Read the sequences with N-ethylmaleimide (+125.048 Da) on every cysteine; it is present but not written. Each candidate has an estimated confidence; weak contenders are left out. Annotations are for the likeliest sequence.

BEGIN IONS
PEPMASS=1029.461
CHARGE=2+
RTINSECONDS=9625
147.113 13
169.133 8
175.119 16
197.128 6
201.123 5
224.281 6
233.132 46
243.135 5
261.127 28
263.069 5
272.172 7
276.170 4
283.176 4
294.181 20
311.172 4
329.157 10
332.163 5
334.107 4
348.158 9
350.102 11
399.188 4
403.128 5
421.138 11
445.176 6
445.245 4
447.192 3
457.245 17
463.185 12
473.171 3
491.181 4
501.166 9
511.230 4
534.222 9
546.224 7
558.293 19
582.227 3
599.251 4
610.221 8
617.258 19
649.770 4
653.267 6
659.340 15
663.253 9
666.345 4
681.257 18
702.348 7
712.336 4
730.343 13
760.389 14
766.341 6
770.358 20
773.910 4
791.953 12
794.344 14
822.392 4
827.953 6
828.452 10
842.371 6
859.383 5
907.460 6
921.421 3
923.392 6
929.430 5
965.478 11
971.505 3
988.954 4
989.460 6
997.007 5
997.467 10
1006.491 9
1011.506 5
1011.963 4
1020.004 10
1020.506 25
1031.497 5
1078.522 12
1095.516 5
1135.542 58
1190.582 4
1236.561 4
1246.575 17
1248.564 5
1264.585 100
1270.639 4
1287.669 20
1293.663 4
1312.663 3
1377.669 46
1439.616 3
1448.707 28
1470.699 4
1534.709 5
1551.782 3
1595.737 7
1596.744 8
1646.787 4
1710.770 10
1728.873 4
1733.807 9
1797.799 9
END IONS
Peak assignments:
mz,ion
147.113,y1
294.181,y2
457.245,y3
558.293,y4
659.340,y5
760.389,y6
907.460,y7
1078.522,y9
1135.542,y10
1264.585,y11
1377.669,y12
1448.707,y13
1595.737,y14
1710.770,y15
1797.799,y16
261.127,b2
348.158,b3
463.185,b4
610.221,b5
681.257,b6
794.344,b7
923.392,b8
276.170,y2-H2O
1246.575,y11-H2O
1733.807,y16-CH4SO
197.128,b2-CH4SO
399.188,b4-CH4SO
445.176,b4-H2O
546.224,b5-CH4SO
617.258,b6-CH4SO
663.253,b6-H2O
730.343,b7-CH4SO
859.383,b8-CH4SO
233.132,a2
582.227,a5
653.267,a6
997.467,precursor-CH4SO(2+)
201.123,int(LS)
243.135,int(IE)
263.069,int(DM[+15.9949])
332.163,int(M[+15.9949]AI)
334.107,int(DM[+15.9949]A)
350.102,int(SDM[+15.9949])
421.138,int(SDM[+15.9949]A)
447.192,int(DM[+15.9949]AI)
1596.744,y14 M+1
Likeliest peptide: M[+15.9949]LSDM[+15.9949]AIEGGNFTTTYFK [99%]
Elemental formula: C90H136N20O31S2 | Matched intensity: 66% | Backbone bonds with an ion: 15 of 17 | Observed mass: 2056.907 Da | Order taken from the database: M1-L2, G10-N11

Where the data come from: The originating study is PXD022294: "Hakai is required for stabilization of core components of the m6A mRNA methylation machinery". In terms of species, the sample is from Drosophila melanogaster. The sample: strain: S2R+; material: cells; genotype: control knockdown (lacZ dsRNA). Proteolytic enzyme: trypsin. The spectra come from Q Exactive Plus, and fragmentation was by HCD.